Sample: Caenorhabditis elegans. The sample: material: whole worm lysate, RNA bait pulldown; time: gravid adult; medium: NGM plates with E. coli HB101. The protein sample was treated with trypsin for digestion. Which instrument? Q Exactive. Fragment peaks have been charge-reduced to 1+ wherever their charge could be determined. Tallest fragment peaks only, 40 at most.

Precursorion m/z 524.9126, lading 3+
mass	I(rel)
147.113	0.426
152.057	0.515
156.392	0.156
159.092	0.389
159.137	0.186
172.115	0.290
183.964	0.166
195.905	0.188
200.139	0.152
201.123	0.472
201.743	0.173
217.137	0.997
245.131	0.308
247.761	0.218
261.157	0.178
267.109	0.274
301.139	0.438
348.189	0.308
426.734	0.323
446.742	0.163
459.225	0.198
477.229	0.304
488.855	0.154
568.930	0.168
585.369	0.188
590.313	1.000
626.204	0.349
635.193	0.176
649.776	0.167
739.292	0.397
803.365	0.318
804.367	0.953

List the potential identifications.
EHEDDIMIIESNK, 99%

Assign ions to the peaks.
147.113 (y1); 261.157 (y2); 267.109 (b2); 348.189 (y3); 459.225 (y4-H2O); 477.229 (y4); 590.313 (y5); 626.204 (b5); 739.292 (b6)

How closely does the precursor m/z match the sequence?
The computed m/z is 524.9119; the error is therefore +1.4 ppm.

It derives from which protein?
Mediator of RNA polymerase II transcription subunit 12 (dpy-22, Q20497), residues 704 to 716.

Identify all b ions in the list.
b2, b5 and b6.